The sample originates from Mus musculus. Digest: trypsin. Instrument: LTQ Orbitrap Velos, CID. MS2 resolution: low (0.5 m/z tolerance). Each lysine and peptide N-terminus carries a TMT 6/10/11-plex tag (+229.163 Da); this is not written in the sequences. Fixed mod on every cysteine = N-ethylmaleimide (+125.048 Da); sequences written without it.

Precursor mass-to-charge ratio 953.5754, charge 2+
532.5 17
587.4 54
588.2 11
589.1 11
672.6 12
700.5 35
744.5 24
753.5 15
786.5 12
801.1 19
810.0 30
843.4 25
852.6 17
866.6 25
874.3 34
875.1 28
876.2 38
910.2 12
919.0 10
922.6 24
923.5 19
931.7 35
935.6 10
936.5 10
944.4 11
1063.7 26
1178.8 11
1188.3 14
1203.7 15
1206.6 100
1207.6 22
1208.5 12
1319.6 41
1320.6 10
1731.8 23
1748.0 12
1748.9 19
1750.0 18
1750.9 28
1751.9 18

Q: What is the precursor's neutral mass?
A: 1905.136 Da, i.e. (m/z − 1.00728) × 2.

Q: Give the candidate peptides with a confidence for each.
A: {"KLPHELCTLIR": 0.99}

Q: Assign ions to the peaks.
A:
y6 843.4
y9 +PHE 1206.6
y10 +L 1319.6
b1 +K 587.4
b2 +L 700.5
b5 +PHE 1063.7
b5²⁺ 532.5
b8²⁺ +LCT 753.5
b9²⁺ +L 810.0
b10²⁺ +I 866.6
a2 672.6
p-H2O²⁺ 944.4
b1 M+1 588.2
y9 M+1 1207.6
y10 M+1 1320.6

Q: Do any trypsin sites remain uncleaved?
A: No cut occurred after K1, so the count is 1.

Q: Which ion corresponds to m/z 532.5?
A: The peak at m/z 532.5 comes from b5²⁺, that is, the first 5 residues (KLPHE), charge 2+.